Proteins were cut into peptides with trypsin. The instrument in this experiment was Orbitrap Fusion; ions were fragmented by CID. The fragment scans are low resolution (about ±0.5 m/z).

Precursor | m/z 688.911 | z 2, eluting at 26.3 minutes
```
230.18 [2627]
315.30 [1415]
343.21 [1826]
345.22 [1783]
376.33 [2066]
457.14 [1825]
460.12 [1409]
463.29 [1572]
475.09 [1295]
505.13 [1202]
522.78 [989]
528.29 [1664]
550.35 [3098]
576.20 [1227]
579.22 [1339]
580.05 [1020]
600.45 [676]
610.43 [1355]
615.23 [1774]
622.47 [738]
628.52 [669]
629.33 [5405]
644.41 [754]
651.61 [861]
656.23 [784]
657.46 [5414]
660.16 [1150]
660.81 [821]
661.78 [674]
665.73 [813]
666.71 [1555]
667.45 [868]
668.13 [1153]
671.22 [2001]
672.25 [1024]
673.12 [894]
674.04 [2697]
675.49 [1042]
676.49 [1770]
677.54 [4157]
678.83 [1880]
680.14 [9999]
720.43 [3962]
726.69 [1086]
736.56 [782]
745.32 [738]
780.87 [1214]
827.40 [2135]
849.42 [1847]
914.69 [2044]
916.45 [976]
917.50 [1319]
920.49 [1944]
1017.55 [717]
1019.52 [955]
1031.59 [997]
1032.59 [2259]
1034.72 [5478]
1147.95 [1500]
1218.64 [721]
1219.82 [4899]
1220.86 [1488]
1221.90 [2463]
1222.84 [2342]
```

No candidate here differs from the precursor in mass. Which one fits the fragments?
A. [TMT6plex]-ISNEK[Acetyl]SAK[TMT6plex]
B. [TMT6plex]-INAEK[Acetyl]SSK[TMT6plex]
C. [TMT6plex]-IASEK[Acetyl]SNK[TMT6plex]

B.

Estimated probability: 0.99
Peak annotations:
| m/z | ion |
|---|---|
| 376.33 | y1 |
| 463.29 | y2 |
| 550.35 | y3 |
| 720.43 | y4 |
| 849.42 | y5 |
| 920.49 | y6 |
| 1034.72 | y7 |
| 343.21 | b1 |
| 457.14 | b2 |
| 528.29 | b3 |
| 657.46 | b4 |
| 827.40 | b5 |
| 914.69 | b6 |
| 1017.55 | y7-NH3 |
| 315.30 | a1 |
| 680.14 | parent-H2O++ |